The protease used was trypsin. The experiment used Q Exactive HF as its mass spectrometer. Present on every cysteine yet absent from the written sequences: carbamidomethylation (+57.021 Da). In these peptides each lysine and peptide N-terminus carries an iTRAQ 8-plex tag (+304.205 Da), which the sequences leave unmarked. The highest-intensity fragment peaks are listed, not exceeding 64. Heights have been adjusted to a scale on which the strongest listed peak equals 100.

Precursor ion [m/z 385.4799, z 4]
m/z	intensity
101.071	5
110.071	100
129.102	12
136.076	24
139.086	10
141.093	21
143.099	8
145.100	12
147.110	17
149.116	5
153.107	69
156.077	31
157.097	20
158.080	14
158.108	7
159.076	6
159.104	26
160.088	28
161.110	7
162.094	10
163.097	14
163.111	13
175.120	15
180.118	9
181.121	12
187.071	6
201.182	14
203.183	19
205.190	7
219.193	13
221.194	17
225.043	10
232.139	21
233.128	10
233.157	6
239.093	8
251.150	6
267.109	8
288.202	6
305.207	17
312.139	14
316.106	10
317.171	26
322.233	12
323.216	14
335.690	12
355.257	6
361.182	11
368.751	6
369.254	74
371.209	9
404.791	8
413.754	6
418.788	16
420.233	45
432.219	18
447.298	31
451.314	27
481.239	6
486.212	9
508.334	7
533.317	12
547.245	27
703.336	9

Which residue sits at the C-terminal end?
Arginine, symbol R.

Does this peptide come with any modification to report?
Nope.

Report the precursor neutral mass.
A neutral mass of 1537.890 Da follows from (m/z − 1.00728) × 4.

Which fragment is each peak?
175.12  y1
232.14  y2
361.18  y3
369.25  b1^2+
418.79  b2^2+
432.22  y4
447.30  b3^2+
547.25  y5
703.34  y7

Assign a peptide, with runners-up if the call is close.
KVGVDAEGR, 0.99

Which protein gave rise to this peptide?
FAD-binding PCMH-type domain-containing protein (C7M84_017304, A0A3R7PZQ0), residues 1115 to 1123 (shared; other genes: 1).

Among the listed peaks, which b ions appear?
b1, b2 and b3.